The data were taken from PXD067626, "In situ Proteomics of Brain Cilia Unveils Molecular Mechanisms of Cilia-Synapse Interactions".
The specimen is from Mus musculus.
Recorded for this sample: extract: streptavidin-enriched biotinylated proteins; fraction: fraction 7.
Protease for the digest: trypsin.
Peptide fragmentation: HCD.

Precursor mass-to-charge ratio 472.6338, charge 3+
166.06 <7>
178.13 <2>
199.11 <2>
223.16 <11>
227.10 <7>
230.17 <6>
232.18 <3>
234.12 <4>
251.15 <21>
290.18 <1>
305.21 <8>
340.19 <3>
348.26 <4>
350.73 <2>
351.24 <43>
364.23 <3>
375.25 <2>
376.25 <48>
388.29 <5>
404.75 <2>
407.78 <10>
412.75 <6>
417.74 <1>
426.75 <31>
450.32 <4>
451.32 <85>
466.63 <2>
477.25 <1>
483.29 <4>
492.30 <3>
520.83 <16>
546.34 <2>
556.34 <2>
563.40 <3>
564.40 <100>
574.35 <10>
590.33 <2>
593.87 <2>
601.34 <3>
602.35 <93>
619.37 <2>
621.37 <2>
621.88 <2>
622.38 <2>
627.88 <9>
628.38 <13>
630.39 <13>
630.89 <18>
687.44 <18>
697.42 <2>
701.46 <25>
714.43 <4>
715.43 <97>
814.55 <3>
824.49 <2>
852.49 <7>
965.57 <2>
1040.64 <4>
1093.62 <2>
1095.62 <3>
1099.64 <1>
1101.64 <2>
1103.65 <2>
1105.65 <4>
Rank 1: [TMTpro]-APEIHLK[TMTpro]
Reliability: firm, 99%
Molecular formula: C53[13C]14H112N12[15N]4O16
Precursor error: +0.2 ppm
Share of listed intensity explained: 83%
Bonds covered: 5 of 6
Protein: Intraflagellar transport protein 172 homolog (Ift172, Q6VH22)
Order taken from the database: P2-E3
Labelled peaks:
199.11,internal-PE-CO
223.16,internal-IH-CO
227.10,internal-PE
251.15,internal-IH
305.21,cleaved tag
340.19,internal-PEI
348.26,a1
351.24,y3++
364.23,internal-IHL
376.25,b1
407.78,y4++
417.74,b5-H2O++
426.75,b5++
451.32,y1
466.63,parent-H2O+++
477.25,internal-PEIH
483.29,b6++
520.83,y6++
564.40,y2
574.35,a3
590.33,internal-PEIHL
602.35,b3
687.44,a4
697.42,b4-H2O
701.46,y3
715.43,b4
814.55,y4
824.49,a5
852.49,b5
965.57,b6
1040.64,y6